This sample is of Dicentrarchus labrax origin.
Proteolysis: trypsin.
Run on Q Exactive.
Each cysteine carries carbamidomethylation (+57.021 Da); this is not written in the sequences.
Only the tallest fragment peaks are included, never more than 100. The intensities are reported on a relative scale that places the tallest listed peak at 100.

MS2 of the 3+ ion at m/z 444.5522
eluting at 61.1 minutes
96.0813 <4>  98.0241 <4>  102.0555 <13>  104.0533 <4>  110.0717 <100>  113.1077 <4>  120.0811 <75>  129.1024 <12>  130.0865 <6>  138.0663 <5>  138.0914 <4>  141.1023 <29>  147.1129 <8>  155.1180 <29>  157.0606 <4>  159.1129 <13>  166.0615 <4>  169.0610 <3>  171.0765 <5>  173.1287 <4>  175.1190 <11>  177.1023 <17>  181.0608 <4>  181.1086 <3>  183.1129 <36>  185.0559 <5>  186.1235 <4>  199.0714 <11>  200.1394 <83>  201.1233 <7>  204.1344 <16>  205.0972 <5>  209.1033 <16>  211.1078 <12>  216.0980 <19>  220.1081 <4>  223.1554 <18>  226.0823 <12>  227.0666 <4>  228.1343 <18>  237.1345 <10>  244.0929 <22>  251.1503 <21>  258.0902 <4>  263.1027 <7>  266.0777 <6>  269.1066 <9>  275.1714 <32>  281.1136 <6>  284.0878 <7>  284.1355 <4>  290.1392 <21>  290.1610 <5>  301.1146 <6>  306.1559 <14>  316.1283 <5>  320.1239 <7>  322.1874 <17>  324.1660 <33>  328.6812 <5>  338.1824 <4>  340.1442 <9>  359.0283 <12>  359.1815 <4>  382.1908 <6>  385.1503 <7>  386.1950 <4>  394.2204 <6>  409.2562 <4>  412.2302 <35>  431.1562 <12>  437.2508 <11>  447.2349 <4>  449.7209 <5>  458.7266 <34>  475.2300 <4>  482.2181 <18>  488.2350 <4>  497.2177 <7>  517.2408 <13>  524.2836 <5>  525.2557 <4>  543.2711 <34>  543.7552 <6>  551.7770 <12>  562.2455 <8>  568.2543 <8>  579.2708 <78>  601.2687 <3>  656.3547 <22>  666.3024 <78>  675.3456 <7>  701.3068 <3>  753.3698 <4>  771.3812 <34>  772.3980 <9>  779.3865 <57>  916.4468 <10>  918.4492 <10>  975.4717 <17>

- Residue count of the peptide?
  Its length is 12 residues.

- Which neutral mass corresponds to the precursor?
  Neutral mass = 3 × (m/z − 1.00728) = 1330.635 Da.

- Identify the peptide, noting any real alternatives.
  INEGFDLMHAGK
Posterior probability: 99%
Alternatives: -

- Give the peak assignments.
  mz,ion
102.0555,immonium E
104.0533,immonium M
110.0717,immonium H
120.0811,immonium F
129.1024,y1-H2O
130.0865,y1-NH3
138.0914,y3++
147.1129,y1
186.1235,y2-H2O
200.1394,a2
204.1344,y2
211.1078,b2-NH3
228.1343,b2
275.1714,y3
301.1146,NEG internal
320.1239,GFD internal
328.6812,y6++
340.1442,MHA internal
382.1908,LMH internal
386.1950,y7++
394.2204,y4-H2O
412.2302,y4
488.2350,y9++
497.2177,DLMH internal
543.2711,y5
543.7552,y10-H2O++
601.2687,y11-NH3++
656.3547,y6
753.3698,y7-H2O
771.3812,y7
918.4492,y8
975.4717,y9
Likely also present: NISVHLSPCFR [z=3] - y1 175.1190, y2 322.1874, y3 482.2181, y4 579.2708, y5 666.3024, y6 779.3865, y7 916.4468